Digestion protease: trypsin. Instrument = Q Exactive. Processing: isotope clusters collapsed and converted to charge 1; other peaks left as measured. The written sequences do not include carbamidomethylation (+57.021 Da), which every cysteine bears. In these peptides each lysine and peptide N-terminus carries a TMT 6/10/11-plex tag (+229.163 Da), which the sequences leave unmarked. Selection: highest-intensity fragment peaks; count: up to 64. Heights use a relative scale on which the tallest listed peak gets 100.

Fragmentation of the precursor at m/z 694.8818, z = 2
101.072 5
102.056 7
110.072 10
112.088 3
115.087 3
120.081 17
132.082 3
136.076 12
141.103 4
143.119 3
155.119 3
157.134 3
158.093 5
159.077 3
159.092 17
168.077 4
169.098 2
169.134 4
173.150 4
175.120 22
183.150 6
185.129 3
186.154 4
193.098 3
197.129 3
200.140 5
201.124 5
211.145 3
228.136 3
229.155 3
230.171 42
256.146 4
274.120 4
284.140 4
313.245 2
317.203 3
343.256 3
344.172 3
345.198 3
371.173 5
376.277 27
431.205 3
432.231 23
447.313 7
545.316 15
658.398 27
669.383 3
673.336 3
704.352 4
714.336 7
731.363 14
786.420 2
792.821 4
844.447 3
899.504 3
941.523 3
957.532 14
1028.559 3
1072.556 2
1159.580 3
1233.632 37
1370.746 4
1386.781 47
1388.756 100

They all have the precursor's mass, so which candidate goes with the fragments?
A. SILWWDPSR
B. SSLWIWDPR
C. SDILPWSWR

Option C. b and y ion matches: 3 for A, 3 for B and 11 for C.

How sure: high
Fragment annotation:
y1	175.120
y5	731.363
y6	844.447
y7	957.532
y8	1072.556
b1	317.203
b2	432.231
b3	545.316
b4	658.398
b6	941.523
b7	1028.559
y1-NH3	158.093
y2-NH3	344.172
y3-NH3	431.205
y5-NH3	714.336
prec	1388.756
PWS internal	371.173
R-NH3 immonium	112.088
W immonium	159.092
whole tag	230.171